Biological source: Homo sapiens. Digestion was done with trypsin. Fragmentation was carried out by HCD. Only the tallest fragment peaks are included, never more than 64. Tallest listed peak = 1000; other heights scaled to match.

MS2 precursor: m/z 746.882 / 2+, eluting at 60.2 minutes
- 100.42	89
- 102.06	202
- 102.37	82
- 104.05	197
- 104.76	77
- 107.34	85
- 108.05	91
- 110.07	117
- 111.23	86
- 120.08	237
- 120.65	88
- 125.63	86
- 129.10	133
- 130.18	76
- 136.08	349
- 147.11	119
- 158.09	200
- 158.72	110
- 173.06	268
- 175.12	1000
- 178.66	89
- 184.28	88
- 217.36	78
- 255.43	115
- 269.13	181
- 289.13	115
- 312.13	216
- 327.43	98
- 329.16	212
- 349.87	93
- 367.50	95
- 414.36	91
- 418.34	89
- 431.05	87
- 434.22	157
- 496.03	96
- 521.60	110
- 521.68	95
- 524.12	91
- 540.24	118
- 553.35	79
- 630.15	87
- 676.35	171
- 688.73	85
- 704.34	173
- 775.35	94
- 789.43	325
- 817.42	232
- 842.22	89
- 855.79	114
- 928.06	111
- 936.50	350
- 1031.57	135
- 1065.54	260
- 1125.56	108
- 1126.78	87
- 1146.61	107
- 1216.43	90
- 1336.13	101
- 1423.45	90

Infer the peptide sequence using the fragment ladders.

From precursor m/z 746.882 and charge 2+, the neutral mass comes to 1491.749 Da.

y ladder from the C-terminus, baseline water + proton = 19.018:
y1 175.12: +156.10 = R
y3 434.22: +259.10 = a gap that fits C(+57.02) + V, or M + Q (order open)
y5 676.35: +242.13 = a gap that fits E + L/I, or K + N (order open)
y6 789.43: +113.08 = L/I
y7 936.50: +147.07 = F
y8 1065.54: +129.04 = E
Gap between the last y ion and the whole peptide (MH+): 427.22 = a gap (residues unknown)

b series, N-terminal end first, starting from the mass of a proton (1.007):
b? 173.06: +172.05 = a gap that fits D + G (order open)
b? 329.16: +156.10 = R
b? 704.34: +375.18 = a gap (residues unknown)
b? 817.42: +113.08 = L/I

Joining the ladders at b 329.16 and y 1065.54: 99.06 = V

Partial sequence: [gap 172.05]RVEFL[gap 242.13][gap 259.10]R. L stands for leucine or isoleucine, which have the same mass.

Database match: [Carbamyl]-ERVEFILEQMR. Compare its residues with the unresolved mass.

172.05 = [Carbamyl]-E (calculated 172.048)
242.13 = LE (calculated 242.127)
259.10 = QM (calculated 259.099)
Total: 1491.750 Da calculated, 1491.749 Da from the precursor.

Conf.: firm, 99%
Assignments:
| m/z | ion |
|---|---|
| 102.06 | imm(E) |
| 104.05 | imm(M) |
| 120.08 | imm(F) |
| 158.09 | y1-NH3 |
| 173.06 | b1 |
| 175.12 | y1 |
| 289.13 | y2-NH3 |
| 312.13 | b2-NH3 |
| 329.16 | b2 |
| 434.22 | y3 |
| 540.24 | b4-NH3 |
| 676.35 | y5 |
| 704.34 | b5 |
| 789.43 | y6 |
| 817.42 | b6 |
| 936.50 | y7 |
| 1065.54 | y8 |